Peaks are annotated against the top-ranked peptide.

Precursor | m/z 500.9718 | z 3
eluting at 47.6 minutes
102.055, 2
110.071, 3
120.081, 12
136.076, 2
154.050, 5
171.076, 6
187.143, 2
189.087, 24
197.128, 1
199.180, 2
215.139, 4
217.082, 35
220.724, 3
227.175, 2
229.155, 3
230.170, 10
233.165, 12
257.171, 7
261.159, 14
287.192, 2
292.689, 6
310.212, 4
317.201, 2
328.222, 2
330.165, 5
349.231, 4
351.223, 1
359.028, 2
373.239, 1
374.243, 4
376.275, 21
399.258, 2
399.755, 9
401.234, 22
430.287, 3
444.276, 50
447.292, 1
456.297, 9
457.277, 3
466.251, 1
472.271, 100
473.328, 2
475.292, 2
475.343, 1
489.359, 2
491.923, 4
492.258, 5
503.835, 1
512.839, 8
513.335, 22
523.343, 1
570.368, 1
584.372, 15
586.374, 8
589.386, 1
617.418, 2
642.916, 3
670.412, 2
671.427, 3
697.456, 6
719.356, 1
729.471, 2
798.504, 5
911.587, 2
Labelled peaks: 102.055 (imm E), 110.071 (imm H), 120.081 (imm F), 187.143 (int. LT-CO), 189.087 (a2+), 197.128 (int. LT-H2O), 199.180 (int. LL-CO), 215.139 (int. LT), 217.082 (b2+), 227.175 (int. LL), 230.170 (tag ion), 233.165 (int. IF-CO), 257.171 (y2++), 261.159 (int. IF), 292.689 (y3++), 310.212 (int. LLT-H2O), 328.222 (int. LLT), 330.165 (b3+), 349.231 (y4++), 374.243 (int. IFL), 376.275 (y1+), 399.258 (int. LTLA), 399.755 (y5++), 447.292 (y6-H2O++), 456.297 (y6++), 475.292 (int. FLLT), 503.835 (y7-H2O++), 512.839 (y7++), 513.335 (y2+), 584.372 (y3+), 586.374 (y8++), 642.916 (y9++), 697.456 (y4+), 798.504 (y5+), 911.587 (y6+)
Proposed peptides:
- SEIFLLTLAHK(tmt) (prob. 99%)
Modified residues: a TMT 6/10/11-plex tag on K11
Calculated monoisotopic mass: 1499.8915 Da
Explained intensity: 54%
Bond coverage: 9 of 10
Protein match: Trigger factor (tig, A0A6P1ZGE1)
Protein positions: 355-365
Organism: Oceanidesulfovibrio marinus
Neutral mass: 1499.894 Da
Residues the ladder does not order: S1-E2

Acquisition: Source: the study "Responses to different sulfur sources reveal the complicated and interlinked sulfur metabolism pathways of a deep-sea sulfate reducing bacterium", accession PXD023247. Sample organism: Oceanidesulfovibrio marinus. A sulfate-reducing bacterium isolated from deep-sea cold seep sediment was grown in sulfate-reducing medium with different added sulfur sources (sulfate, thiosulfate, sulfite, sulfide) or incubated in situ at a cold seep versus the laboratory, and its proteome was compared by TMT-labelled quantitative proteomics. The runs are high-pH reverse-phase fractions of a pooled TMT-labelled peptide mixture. Experimental condition: run type: fraction series; strain: CS1; material: cells. Enzymatic digestion was performed using trypsin. These are HCD spectra acquired on Q Exactive Plus.